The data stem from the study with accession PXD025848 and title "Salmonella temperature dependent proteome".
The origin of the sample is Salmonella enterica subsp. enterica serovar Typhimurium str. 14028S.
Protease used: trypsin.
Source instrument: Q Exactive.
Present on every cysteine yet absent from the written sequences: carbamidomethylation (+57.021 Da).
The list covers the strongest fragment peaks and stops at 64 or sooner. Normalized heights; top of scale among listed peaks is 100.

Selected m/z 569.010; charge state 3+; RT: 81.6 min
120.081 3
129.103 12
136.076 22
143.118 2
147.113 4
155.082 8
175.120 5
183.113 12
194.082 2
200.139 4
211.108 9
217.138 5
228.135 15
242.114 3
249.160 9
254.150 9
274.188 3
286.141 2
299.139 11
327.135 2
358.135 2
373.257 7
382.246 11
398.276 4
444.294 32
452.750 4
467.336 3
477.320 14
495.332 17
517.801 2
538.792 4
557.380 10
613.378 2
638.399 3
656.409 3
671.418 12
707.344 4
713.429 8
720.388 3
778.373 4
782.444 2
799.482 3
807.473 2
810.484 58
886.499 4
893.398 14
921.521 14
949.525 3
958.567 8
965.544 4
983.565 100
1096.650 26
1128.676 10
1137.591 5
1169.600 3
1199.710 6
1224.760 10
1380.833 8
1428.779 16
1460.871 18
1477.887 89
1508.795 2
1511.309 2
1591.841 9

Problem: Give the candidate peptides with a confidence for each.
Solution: LNPGVKLPSQNIAVVR, probability 99%

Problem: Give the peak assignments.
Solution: 155.08 is int(PG), 175.12 is y1, 200.14 is a2, 211.11 is b2-NH3, 228.14 is b2, 254.15 is int(PGV), 274.19 is y2, 373.26 is y3, 382.25 is int(PGVK), 398.28 is int(GVKL), 444.29 is y4, 495.33 is int(PGVKL), 517.80 is b10 2+, 557.38 is y5, 671.42 is y6, 799.48 is y7, 983.57 is y9, 1096.65 is y10, 1380.83 is y13, 1460.87 is y14-NH3, 1477.89 is y14
Further peaks fit a co-eluting peptide: LYNDAGISNDRILIK (3+), giving 147.11 is y1, 958.57 is y8, 1128.68 is y10, 1199.71 is y11, 1428.78 is y13, 1591.84 is y14